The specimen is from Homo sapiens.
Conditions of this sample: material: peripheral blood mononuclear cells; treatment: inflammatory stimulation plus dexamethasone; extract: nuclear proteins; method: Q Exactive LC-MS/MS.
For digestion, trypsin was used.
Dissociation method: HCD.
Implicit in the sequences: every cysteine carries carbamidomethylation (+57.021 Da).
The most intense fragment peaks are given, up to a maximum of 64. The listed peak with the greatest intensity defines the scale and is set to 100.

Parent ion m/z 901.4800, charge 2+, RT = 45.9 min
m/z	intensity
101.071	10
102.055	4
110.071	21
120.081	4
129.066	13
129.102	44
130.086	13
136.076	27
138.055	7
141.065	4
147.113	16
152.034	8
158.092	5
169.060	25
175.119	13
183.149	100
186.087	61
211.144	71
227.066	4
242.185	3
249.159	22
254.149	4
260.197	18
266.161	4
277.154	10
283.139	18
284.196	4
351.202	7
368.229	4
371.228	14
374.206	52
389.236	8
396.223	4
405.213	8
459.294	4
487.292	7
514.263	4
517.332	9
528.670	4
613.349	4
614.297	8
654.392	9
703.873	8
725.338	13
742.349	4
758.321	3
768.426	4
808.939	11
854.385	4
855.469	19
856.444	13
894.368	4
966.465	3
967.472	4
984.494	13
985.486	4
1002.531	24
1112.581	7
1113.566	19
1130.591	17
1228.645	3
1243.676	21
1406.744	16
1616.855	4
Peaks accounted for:
mz,ion
101.071,Q immonium
102.055,E immonium
110.071,H immonium
120.081,F immonium
129.102,y1-H2O
130.086,y1-NH3
136.076,Y immonium
147.113,y1
158.092,a2
169.060,b2-NH3
183.149,int. PI-CO
186.087,b2
211.144,int. PI
242.185,y2-H2O
249.159,int. IY-CO
260.197,y2
266.161,int. HK
277.154,int. IY
283.139,b3
368.229,a4
371.228,y3-H2O
374.206,int. PIY
389.236,y3
396.223,b4
405.213,int. YIQ
487.292,int. PIYI
517.332,y4
654.392,y5
703.873,y11^2
768.426,y6
808.939,y13^2
855.469,y7
1002.531,y8
1112.581,y9-H2O
1113.566,y9-NH3
1130.591,y9
1243.676,y10
1406.744,y11
1616.855,y13
Shortlist: {"GQPIYIQFSNHKELK": "99%"}
Calculated mass: 1800.9523 Da; Precursor error: -3.8 ppm; Matched intensity: 83%; Source protein: Polypyrimidine tract-binding protein 1 (PTBP1, P26599); Residues: 123-137